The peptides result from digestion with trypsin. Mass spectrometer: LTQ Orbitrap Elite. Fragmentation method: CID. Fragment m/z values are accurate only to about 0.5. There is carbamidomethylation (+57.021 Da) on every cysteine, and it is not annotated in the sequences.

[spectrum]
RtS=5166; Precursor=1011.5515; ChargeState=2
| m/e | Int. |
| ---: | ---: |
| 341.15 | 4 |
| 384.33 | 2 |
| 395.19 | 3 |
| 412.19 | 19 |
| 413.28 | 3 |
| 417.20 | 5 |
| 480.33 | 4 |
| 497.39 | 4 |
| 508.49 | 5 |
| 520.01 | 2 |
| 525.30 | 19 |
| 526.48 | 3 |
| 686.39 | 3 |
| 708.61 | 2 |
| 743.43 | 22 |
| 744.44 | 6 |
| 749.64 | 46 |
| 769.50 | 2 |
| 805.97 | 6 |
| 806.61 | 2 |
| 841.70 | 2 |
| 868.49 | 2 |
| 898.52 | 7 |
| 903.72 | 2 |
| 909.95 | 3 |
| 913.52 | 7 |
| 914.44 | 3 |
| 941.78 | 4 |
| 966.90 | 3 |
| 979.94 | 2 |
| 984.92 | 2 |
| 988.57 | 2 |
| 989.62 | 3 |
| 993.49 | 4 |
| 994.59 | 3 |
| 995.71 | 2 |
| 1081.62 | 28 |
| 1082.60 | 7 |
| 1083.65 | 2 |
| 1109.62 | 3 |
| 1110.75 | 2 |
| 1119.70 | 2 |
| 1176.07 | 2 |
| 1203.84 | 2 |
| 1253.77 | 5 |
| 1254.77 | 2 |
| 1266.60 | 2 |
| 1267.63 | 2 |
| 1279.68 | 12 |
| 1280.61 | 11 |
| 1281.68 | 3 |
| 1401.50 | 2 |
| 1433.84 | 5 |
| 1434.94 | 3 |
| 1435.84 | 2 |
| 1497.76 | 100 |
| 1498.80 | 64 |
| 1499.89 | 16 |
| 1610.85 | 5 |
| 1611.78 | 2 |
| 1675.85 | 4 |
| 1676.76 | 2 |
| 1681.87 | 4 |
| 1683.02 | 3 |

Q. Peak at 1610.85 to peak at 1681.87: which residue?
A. A difference of 71.02 is observed; it matches alanine (A), residue mass 71.04.

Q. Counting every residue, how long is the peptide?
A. Residues: 20.

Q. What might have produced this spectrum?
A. NIIAIPM(ox)GDPAGIGPEITVK
Certainty: high

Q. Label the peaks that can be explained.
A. 341.15 [b3], 395.19 [b4-NH3], 412.19 [b4], 413.28 [b4 13C], 497.39 [a5], 525.30 [b5], 526.48 [b5 13C], 686.39 [y6], 743.43 [y7], 744.44 [y7 13C], 749.64 [y15²⁺], 769.50 [b7], 805.97 [y16²⁺], 1081.62 [y11], 1082.60 [y11 13C], 1109.62 [b11], 1110.75 [b11 13C], 1253.77 [y13], 1254.77 [y13 13C], 1279.68 [b13], 1280.61 [b13 13C], 1433.84 [b15], 1434.94 [b15 13C], 1497.76 [y15], 1498.80 [y15 13C], 1610.85 [y16], 1611.78 [y16 13C], 1675.85 [b17], 1676.76 [b17 13C], 1681.87 [y17], 1683.02 [y17 13C]

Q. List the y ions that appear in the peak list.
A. y6, y7, y11, y13, y15, y16 and y17.

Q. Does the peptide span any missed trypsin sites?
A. Missed cleavages: none.